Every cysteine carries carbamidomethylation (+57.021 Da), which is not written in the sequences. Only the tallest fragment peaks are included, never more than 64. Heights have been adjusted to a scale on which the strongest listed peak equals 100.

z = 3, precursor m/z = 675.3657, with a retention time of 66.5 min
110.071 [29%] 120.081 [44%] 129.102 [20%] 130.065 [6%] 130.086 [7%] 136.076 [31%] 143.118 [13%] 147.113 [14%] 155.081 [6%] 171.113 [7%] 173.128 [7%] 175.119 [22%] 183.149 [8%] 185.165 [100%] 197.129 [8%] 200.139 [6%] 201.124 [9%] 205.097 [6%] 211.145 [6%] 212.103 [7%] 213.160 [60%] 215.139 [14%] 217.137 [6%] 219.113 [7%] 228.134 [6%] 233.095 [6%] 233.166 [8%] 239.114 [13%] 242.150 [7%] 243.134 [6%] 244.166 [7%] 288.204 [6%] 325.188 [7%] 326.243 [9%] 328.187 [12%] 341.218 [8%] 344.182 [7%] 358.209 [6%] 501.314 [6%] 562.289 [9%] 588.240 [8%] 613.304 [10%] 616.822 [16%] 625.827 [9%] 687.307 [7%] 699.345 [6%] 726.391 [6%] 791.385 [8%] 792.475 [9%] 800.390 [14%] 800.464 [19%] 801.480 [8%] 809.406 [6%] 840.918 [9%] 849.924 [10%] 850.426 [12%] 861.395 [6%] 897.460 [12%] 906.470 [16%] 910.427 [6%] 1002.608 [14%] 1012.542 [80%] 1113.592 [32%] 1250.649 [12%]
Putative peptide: LVIVDYAHTPDGLENVLR
Estimated confidence: 0.99
Formula: C91H146N24O28
Monoisotopic mass: 2023.0738 Da
Precursor mass error: +0.7 ppm
Explained intensity: 64%
Protein match: UDP-N-acetylmuramoyl-L-alanyl-D-glutamate--2,6-diaminopimelate ligase (murE, A0A857DM54)
Precursor neutral mass: 2023.075 Da
Order taken from the database: L1-V2, D5-A7, P10-D11, G12-E14, N15-V16
Fragment matches: H immonium (110.071) | Y immonium (136.076) | internal GL-CO (143.118) | internal GL (171.113) | y1 (175.119) | a2 (185.165) | b2 (213.160) | internal LE-CO (215.139) | internal HT (239.114) | internal LE (243.134) | y2 (288.204) | b3 (326.243) | internal IVD (328.187) | y4 (501.314) | y11-H2O++ (616.822) | y11++ (625.827) | y14-H2O++ (791.385) | y14++ (800.390) | y7 (800.464) | y15-H2O++ (840.918) | y15++ (849.924) | y15++ isotope (850.426) | y16-H2O++ (897.460) | y16++ (906.470) | b9 (1012.542) | y10 (1113.592) | y11 (1250.649)

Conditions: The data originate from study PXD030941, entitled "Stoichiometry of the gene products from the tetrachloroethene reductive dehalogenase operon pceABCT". The sample originates from Dehalobacter restrictus. Protease used: trypsin. Data were collected with HCD fragmentation on Orbitrap Exploris 480.